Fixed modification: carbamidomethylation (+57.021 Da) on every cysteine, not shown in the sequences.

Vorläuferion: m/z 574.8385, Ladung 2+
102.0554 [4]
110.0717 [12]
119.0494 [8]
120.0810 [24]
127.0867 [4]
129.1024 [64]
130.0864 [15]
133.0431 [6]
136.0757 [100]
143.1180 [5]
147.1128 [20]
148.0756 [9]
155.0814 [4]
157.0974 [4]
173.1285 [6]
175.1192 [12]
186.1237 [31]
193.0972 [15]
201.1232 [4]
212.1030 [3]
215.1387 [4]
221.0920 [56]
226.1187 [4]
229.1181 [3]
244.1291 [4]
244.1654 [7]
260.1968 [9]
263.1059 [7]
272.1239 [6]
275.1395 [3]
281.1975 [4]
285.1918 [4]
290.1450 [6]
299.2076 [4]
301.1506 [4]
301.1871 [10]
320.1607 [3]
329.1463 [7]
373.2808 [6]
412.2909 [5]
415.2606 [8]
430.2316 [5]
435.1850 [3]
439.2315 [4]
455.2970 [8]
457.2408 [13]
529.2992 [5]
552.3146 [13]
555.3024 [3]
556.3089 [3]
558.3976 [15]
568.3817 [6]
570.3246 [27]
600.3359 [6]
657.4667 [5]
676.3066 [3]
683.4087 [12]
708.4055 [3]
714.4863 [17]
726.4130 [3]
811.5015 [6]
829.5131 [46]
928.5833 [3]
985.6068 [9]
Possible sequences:
1. YGVN[Deamidated]GVGKILK 99%
PTMs: deamidation on N4
Formula: C53H89N13O15
Error: +2.0 ppm
Cleavages seen: 9 of 10
Protein match: Glia-derived nexin (SERPINE2, P07093)
Protein positions: 83-93
Order not shown by the fragments: G7-K8
Marked peaks: 129.1024 = y(1)-H2O, 130.0864 = y(1)-NH3, 136.0757 = imm(Y), 147.1128 = y(1), 157.0974 = internal-GV, 186.1237 = internal-GK, 193.0972 = a(2), 221.0920 = b(2), 260.1968 = y(2), 272.1239 = internal-GVN[Deamidated], 285.1918 = internal-VGK, 299.2076 = internal-GKI, 320.1607 = b(3), 329.1463 = internal-GVN[Deamidated]G, 373.2808 = y(3), 412.2909 = internal-GKIL, 415.2606 = y(8)(2+), 435.1850 = b(4), 558.3976 = y(5), 657.4667 = y(6), 714.4863 = y(7), 829.5131 = y(8), 928.5833 = y(9), 985.6068 = y(10)

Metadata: The sample analysed here came from Homo sapiens. Conditions of this sample: strain: normal human dermal fibroblasts (primary); material: cell culture supernatant (secreted proteins); treatment: untreated control; method: label-free DDA, Q Exactive. Proteins were cut into peptides with trypsin. The fragmentation method was HCD.